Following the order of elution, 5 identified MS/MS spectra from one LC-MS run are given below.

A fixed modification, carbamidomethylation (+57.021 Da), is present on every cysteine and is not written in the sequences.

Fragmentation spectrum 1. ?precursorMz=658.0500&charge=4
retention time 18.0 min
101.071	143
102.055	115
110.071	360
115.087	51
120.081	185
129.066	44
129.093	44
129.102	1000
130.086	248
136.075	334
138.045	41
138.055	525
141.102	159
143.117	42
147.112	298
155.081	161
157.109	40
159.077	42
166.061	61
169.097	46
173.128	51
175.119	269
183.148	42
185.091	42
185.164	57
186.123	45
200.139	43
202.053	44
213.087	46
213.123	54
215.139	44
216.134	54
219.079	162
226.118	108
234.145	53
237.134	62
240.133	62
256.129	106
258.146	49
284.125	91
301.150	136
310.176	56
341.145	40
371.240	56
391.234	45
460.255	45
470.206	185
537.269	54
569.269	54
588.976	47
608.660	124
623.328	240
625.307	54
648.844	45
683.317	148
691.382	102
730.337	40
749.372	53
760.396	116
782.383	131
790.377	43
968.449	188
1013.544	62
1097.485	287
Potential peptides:
1. [+43.0058]-EKTNSNDDNIRAMEGEVNVCYK (prob. 90%)
Fragment ions:
m/z 102.055: Imm-E
m/z 129.102: y1-H2O+
m/z 130.086: y1-NH3+
m/z 136.075: Imm-Y
m/z 147.112: y1+
m/z 284.125: b2-NH3+
m/z 301.150: b2+
m/z 310.176: y2+
m/z 470.206: y3+
m/z 569.269: y4+
m/z 683.317: y5+
m/z 782.383: y6+
m/z 968.449: y8+
m/z 1097.485: y9+

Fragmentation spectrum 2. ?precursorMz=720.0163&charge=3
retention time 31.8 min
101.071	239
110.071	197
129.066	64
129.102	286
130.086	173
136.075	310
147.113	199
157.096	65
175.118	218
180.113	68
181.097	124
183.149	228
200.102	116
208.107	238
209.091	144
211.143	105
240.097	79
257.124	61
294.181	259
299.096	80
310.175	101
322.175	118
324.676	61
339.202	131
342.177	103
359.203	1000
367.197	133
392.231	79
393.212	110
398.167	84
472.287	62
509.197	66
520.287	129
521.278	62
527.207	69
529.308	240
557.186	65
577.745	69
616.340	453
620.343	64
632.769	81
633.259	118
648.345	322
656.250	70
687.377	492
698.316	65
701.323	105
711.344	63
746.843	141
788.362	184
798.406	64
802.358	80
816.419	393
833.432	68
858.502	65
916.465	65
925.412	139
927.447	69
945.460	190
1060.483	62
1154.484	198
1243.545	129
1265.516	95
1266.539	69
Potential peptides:
1. QPIAQQPLQGGDHSGNYGYK (prob. 99%)
Fragment ions:
m/z 101.071: a1+
m/z 110.071: Imm-H
m/z 129.102: y1-H2O+
m/z 130.086: y1-NH3+
m/z 136.075: Imm-Y
m/z 147.113: y1+
m/z 183.149: int. PI-CO
m/z 200.102: int. AQ
m/z 208.107: b2-H2O+
m/z 209.091: b2-NH3+
m/z 211.143: int. PI
m/z 257.124: y4-NH3++
m/z 310.175: y2+
m/z 322.175: b3-NH3+
m/z 339.202: b3+
m/z 367.197: y3+
m/z 392.231: b4-H2O+
m/z 393.212: b4-NH3+
m/z 520.287: b5-H2O+
m/z 577.745: y11++
m/z 632.769: y12-H2O++
m/z 633.259: y12-NH3++
m/z 648.345: b6-H2O+
m/z 698.316: y13++
m/z 701.323: y6+
m/z 746.843: y14++
m/z 788.362: y7+
m/z 802.358: y15-NH3++
m/z 925.412: y8+
m/z 1154.484: y11+
m/z 1265.516: y12-NH3+

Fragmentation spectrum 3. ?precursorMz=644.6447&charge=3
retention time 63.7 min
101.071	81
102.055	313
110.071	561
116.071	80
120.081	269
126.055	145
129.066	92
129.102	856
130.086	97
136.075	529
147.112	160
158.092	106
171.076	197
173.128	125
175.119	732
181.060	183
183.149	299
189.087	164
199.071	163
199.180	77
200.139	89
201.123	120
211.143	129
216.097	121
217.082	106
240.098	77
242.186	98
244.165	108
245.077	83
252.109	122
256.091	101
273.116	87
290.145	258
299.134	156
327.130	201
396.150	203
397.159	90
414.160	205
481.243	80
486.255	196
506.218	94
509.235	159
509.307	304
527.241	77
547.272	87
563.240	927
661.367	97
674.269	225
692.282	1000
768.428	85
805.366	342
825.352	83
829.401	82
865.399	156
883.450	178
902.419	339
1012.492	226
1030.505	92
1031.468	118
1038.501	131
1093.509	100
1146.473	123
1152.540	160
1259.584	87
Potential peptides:
1. ESGASIKIDEPLEGSEDR (prob. 99%)
Fragment ions:
m/z 101.071: int. GA-CO
m/z 102.055: a1+
m/z 129.066: int. GA
m/z 158.092: y1-NH3+
m/z 173.128: int. SI-CO
m/z 175.119: y1+
m/z 183.149: int. PL-CO
m/z 189.087: a2+
m/z 199.071: b2-H2O+
m/z 201.123: int. SI
m/z 211.143: int. PL
m/z 216.097: int. SGA
m/z 217.082: b2+
m/z 242.186: int. IK
m/z 245.077: int. DE
m/z 256.091: b3-H2O+
m/z 273.116: y2-NH3+
m/z 290.145: y2+
m/z 327.130: b4-H2O+
m/z 414.160: b5-H2O+
m/z 486.255: int. KIDE
m/z 506.218: y4+
m/z 527.241: b6-H2O+
m/z 563.240: y5+
m/z 674.269: y6-H2O+
m/z 692.282: y6+
m/z 768.428: b8-H2O+
m/z 805.366: y7+
m/z 883.450: b9-H2O+
m/z 902.419: y8+
m/z 1012.492: b10-H2O+
m/z 1030.505: b10+
m/z 1031.468: y9+

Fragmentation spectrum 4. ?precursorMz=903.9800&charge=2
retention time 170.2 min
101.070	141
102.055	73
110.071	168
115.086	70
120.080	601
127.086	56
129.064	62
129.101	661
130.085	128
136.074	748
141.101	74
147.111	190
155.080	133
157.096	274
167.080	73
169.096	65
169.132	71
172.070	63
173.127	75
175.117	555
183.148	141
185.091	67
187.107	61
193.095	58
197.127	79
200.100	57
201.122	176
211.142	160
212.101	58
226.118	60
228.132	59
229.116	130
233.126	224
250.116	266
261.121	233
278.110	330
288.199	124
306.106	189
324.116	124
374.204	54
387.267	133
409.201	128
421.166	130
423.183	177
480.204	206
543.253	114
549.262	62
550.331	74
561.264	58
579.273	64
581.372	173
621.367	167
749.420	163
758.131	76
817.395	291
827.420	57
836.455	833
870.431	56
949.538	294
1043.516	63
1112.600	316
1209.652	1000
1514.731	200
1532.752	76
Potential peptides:
1. [+42.0106]-GVWNVPYISQAYVIR (prob. 99%)
Fragment ions:
m/z 101.070: Imm-Q
m/z 136.074: Imm-Y
m/z 175.117: y1+
m/z 288.199: y2+
m/z 374.204: int. PYI
m/z 387.267: y3+
m/z 550.331: y4+
m/z 621.367: y5+
m/z 749.420: y6+
m/z 836.455: y7+
m/z 949.538: y8+
m/z 1112.600: y9+
m/z 1209.652: y10+

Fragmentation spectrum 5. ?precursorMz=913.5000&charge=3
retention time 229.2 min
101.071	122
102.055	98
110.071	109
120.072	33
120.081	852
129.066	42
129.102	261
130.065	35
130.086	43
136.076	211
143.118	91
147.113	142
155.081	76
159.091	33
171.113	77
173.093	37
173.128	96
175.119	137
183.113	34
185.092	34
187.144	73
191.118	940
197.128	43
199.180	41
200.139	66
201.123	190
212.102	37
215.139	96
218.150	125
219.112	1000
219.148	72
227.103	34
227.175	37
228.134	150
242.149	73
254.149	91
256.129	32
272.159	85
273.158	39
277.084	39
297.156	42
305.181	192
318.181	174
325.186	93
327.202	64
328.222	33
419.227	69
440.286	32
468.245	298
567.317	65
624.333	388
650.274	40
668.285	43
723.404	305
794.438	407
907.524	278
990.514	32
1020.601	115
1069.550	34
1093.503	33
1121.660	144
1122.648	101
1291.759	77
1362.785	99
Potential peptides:
1. [+43.0058]-FVTDRDKVTATVAGLTLLAVGVYSAK (prob. 90%)
Fragment ions:
m/z 101.071: int. AG-CO
m/z 120.081: Imm-F
m/z 129.066: int. AG
m/z 129.102: y1-H2O+
m/z 130.086: y1-NH3+
m/z 136.076: Imm-Y
m/z 143.118: int. VA-CO
m/z 147.113: y1+
m/z 155.081: int. TA-H2O
m/z 171.113: int. VA
m/z 173.093: int. TA
m/z 187.144: int. LT-CO
m/z 197.128: int. LT-H2O
m/z 199.180: int. LL-CO
m/z 200.139: y2-H2O+
m/z 201.123: y2-NH3+
m/z 215.139: int. LT
m/z 218.150: y2+
m/z 227.175: int. LL
m/z 228.134: int. VAG
m/z 242.149: int. AGL
m/z 254.149: int. VTA-H2O
m/z 272.159: int. VTA
m/z 305.181: y3+
m/z 327.202: int. AVGV
m/z 328.222: int. LTL
m/z 419.227: int. VGVY
m/z 468.245: y4+
m/z 567.317: y5+
m/z 624.333: y6+
m/z 723.404: y7+
m/z 794.438: y8+
m/z 907.524: y9+
m/z 1020.601: y10+
m/z 1121.660: y11+
m/z 1291.759: y13+
m/z 1362.785: y14+

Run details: The sample derives from Homo sapiens. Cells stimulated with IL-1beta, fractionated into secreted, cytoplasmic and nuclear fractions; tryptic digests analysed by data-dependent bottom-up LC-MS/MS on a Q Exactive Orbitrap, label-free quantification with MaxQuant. Conditions of this sample: strain: HUVEC (primary human umbilical vein endothelial cells); material: endothelial cells; treatment: interleukin 1-beta; extract: nuclear protein fraction; method: label-free DDA, Q Exactive. The experiment used HCD for fragmentation.